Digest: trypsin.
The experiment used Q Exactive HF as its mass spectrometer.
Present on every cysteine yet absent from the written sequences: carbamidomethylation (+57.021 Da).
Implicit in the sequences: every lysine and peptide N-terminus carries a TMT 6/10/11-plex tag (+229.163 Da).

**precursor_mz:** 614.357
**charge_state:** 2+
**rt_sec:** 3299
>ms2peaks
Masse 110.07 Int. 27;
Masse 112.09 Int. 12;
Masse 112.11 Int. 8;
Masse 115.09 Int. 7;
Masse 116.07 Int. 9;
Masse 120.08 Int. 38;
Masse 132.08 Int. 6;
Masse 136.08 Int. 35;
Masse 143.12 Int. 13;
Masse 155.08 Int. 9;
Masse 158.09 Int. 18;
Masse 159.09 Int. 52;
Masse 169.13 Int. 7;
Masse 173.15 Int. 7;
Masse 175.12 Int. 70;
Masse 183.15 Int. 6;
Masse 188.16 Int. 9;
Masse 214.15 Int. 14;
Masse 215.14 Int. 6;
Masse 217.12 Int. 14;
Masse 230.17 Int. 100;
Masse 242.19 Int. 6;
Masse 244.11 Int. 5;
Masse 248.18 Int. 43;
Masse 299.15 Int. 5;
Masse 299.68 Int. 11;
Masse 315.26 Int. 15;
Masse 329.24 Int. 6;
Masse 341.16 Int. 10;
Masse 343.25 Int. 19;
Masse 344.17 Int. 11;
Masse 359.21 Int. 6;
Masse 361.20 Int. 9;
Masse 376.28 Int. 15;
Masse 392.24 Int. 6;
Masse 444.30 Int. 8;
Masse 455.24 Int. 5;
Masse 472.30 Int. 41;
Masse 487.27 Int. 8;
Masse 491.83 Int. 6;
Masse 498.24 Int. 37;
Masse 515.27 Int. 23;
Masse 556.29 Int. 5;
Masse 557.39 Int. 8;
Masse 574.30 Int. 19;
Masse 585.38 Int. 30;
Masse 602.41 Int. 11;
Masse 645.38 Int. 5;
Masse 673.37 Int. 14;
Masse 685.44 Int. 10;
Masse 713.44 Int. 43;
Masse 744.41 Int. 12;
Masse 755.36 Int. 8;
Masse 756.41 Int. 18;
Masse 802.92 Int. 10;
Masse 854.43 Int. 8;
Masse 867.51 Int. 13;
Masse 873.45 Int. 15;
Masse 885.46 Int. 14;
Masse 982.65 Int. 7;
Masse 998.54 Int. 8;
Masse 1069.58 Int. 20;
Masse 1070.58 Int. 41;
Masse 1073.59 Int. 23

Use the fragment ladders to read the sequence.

The uncharged mass of the precursor at m/z 614.357 (2+) is 1226.699 Da.

y ions read from the C-terminal end; the starting point is water plus a proton (19.018):
y1 175.12: +156.10 = R
y2 361.20: +186.08 = W
y4 515.27: +154.07 = possibly G + P
y6 756.41: +241.14 = possibly L/I + Q
y7 885.46: +129.05 = E
Remainder from the last y ion to MH+: 342.25 = L/I with the terminal +229.16

For the b series, read from the N-terminus and start from a proton (1.007):
b1 343.25: +342.24 = L/I with the terminal +229.16
b2 472.30: +129.05 = E
b3 585.38: +113.08 = L/I
b4 713.44: +128.06 = Q
b6 867.51: +154.07 = possibly G + P
The last b ion falls 342.19 short of MH+ minus water, which corresponds to possibly R + W

The steps fix LELQ<gap 154.07>WR, where a mass stands for residues that they leave open. I and L are not distinguished.

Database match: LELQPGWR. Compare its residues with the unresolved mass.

154.07 Da is PG, whose residues add up to 154.074.
Its calculated mass is 1226.697 Da, and the precursor gives 1226.699.

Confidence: very strong
What each peak is: 112.09 is R-NH3 immonium, 158.09 is y(1)-NH3+, 159.09 is W immonium, 175.12 is y(1)+, 230.17 is whole tag, 315.26 is a(1)+, 341.16 is int PGW, 343.25 is b(1)+, 344.17 is y(2)-NH3+, 361.20 is y(2)+, 444.30 is a(2)+, 472.30 is b(2)+, 498.24 is y(4)-NH3+, 515.27 is y(4)+, 557.39 is a(3)+, 585.38 is b(3)+, 685.44 is a(4)+, 713.44 is b(4)+, 756.41 is y(6)+, 867.51 is b(6)+, 885.46 is y(7)+